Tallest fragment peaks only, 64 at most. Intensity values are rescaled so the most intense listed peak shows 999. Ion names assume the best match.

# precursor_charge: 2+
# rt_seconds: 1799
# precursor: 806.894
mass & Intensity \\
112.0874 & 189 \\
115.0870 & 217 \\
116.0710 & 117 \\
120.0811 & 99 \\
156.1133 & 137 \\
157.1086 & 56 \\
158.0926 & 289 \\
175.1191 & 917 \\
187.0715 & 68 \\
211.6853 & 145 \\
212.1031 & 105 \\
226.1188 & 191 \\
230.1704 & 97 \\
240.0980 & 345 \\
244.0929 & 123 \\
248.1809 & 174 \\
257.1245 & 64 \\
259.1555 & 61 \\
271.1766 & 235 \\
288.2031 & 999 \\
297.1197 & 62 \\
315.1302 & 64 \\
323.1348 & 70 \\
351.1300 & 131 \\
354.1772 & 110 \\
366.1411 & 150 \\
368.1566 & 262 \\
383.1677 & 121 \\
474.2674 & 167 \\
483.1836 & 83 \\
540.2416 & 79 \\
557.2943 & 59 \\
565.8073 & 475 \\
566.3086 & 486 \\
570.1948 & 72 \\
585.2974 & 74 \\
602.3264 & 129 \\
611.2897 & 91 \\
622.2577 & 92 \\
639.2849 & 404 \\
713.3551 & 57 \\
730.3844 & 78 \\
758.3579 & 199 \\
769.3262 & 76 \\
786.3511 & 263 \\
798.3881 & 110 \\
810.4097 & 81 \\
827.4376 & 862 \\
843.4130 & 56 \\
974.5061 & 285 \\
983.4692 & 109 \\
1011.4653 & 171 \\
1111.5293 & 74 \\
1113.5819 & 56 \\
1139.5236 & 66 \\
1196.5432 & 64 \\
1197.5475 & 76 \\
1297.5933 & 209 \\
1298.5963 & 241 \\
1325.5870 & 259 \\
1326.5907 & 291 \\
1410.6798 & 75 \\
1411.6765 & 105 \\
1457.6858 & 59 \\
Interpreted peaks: 175.12 -> y1 | 288.20 -> y2 | 602.33 -> y5 | 1011.47 -> b8 | 1325.59 -> b11 | 157.11 -> y1-H2O | 158.09 -> y1-NH3 | 271.18 -> y2-NH3 | 585.30 -> y5-NH3 | 983.47 -> a8 | 1297.59 -> a11 | 798.39 -> parent-NH3^2 | 297.12 -> GEQ-H2O internal | 315.13 -> GEQ internal | 112.09 -> imm R-NH3 | 120.08 -> imm F | 1298.60 -> a11 isotope | 1326.59 -> b11 isotope
Candidates, best first:
1. RSARFDYDGEQLR (0.75)
Precursor neutral mass: 1611.773 Da

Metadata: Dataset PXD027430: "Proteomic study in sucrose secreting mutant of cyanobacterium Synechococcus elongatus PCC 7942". Sample organism: Synechococcus elongatus PCC 7942 = FACHB-805. Experimental condition: strain: PCC 7942. Digestion: trypsin. Spectra were acquired on Q Exactive HF.